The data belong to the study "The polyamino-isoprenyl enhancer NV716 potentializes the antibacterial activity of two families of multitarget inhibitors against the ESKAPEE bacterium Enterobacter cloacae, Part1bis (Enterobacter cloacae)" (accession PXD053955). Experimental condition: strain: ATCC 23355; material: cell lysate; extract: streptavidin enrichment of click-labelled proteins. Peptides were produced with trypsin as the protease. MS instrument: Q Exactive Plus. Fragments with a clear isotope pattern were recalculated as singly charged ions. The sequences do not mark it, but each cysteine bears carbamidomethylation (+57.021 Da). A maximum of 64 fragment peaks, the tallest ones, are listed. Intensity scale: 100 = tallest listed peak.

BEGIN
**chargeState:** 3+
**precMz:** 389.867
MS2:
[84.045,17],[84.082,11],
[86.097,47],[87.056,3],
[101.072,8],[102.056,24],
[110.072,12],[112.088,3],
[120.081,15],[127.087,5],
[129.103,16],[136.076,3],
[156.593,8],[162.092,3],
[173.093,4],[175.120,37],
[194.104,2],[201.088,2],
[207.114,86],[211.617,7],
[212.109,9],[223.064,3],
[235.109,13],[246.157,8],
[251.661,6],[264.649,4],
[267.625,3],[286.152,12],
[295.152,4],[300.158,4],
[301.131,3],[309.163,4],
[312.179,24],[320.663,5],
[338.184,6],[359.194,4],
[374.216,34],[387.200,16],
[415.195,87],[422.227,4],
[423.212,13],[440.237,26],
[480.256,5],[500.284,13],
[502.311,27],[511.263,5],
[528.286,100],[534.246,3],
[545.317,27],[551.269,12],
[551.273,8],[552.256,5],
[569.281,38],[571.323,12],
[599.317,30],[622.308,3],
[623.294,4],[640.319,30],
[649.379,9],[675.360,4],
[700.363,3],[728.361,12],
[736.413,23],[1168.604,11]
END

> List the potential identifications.
1. REEIAEQHR, 99%

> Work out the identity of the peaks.
84.045 [imm E-H2O]; 86.097 [imm L/I]; 101.072 [imm Q]; 102.056 [imm E]; 110.072 [imm H]; 112.088 [imm R-NH3]; 156.593 [y(2)²⁺]; 173.093 [internal-AE-CO]; 175.120 [y(1)]; 201.088 [internal-AE]; 212.109 [y(3)-NH3²⁺]; 286.152 [b(2)]; 295.152 [y(2)-NH3]; 300.158 [b(5)²⁺]; 312.179 [y(2)]; 320.663 [y(5)²⁺]; 387.200 [a(3)]; 415.195 [b(3)]; 422.227 [y(3)-H2O]; 423.212 [y(3)-NH3]; 440.237 [y(3)]; 551.269 [y(4)-H2O]; 552.256 [y(4)-NH3]; 569.281 [y(4)]; 571.323 [a(5)]; 599.317 [b(5)]; 622.308 [y(5)-H2O]; 623.294 [y(5)-NH3]; 640.319 [y(5)]; 700.363 [a(6)]; 728.361 [b(6)]

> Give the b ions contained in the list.
b2, b3, b5 and b6.

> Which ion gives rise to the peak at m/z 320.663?
You are looking at y(5)²⁺ at m/z 320.663, which corresponds to the last 5 residues (AEQHR), charge 2+.